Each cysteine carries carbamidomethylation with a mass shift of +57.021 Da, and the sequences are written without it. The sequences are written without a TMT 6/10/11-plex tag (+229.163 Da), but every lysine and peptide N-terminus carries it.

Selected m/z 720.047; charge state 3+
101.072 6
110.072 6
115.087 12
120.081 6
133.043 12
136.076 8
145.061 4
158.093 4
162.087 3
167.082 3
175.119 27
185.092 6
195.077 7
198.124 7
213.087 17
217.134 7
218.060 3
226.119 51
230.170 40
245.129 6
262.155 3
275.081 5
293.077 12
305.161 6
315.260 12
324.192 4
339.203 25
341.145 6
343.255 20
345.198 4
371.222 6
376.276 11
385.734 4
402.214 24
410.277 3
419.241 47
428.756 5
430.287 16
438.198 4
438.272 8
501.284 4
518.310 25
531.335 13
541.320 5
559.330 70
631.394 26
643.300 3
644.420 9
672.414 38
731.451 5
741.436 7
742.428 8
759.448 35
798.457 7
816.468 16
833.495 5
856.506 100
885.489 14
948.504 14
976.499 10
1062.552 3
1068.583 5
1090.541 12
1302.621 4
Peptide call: ISELSGCNPDPQIVPFR
Posterior probability: 99%
Modified residues: only the fixed ones
Bond coverage: 13 of 16
From protein: L-2-hydroxyglutarate dehydrogenase, mitochondrial (L2hgdh, Q91YP0)
Residues: 267-283
Organism: Mus musculus
Precursor neutral mass: 2157.119 Da
Ion assignments:
175.119 y1 +R
419.241 y3 +PF
518.310 y4 +V
631.394 y5 +I
856.506 y7 +PQ
428.756 y7++
1068.583 y9 +PD
343.255 b1 +I
430.287 b2 +S
559.330 b3 +E
672.414 b4 +L
759.448 b5 +S
816.468 b6 +G
976.499 b7 +C
1090.541 b8 +N
1302.621 b10 +PD
158.093 y1-NH3
305.161 y2-NH3
402.214 y3-NH3
501.284 y4-NH3
742.428 y6-NH3
541.320 b3-H2O
741.436 b5-H2O
798.457 b6-H2O
315.260 a1
531.335 a3
644.420 a4
731.451 a5
948.504 a7
1062.552 a8
145.061 int. SG
185.092 int. PD-CO
198.124 int. PQ-CO
213.087 int. PD
217.134 int. PF-CO
218.060 int. GC
226.119 int. PQ
245.129 int. PF
275.081 int. CN
339.203 int. PQI
341.145 int. DPQ
438.198 int. PDPQ
438.272 int. PQIV
101.072 imm(Q)
120.081 imm(F)
133.043 imm(C(cam))
230.170 whole tag

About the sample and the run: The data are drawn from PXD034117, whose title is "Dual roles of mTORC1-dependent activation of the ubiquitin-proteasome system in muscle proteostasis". The sample was sourced from Mus musculus. Sample conditions: material: skeletal muscle. enzyme=trypsin. Measurements were performed with Q Exactive HF as the instrument.